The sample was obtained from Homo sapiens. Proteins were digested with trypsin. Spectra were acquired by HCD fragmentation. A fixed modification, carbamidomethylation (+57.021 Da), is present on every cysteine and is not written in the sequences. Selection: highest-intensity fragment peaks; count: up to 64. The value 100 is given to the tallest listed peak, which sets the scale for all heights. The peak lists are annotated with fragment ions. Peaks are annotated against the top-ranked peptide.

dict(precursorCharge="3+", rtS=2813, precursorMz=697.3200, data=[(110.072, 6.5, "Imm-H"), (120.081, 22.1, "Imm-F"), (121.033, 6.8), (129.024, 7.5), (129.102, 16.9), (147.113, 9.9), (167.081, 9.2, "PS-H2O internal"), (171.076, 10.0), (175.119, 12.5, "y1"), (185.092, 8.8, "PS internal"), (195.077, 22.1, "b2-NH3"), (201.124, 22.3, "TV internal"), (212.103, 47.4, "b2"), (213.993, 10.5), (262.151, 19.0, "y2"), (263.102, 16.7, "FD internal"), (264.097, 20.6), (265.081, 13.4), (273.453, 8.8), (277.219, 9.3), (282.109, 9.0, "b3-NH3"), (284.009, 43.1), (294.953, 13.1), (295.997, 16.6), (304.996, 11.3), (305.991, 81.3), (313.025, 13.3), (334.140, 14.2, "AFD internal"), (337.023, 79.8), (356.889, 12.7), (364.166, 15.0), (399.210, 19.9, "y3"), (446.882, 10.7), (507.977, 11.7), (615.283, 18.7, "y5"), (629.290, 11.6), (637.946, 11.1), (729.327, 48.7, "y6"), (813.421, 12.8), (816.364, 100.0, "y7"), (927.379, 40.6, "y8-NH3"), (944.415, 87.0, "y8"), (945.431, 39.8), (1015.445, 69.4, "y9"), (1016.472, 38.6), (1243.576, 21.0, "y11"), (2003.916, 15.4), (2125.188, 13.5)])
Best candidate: NPSTVEAFDLAQSNSEHSR isolated at M+1 (moderate, 75%); N[Deamidated]PSTVEAFDLAQSNSEHSR (very low, 15%)
From protein: Phosphoribosylformylglycinamidine synthase (PFAS, O15067)
Protein positions: 213-231
Measured neutral mass: 2088.938 Da (M+1 peak)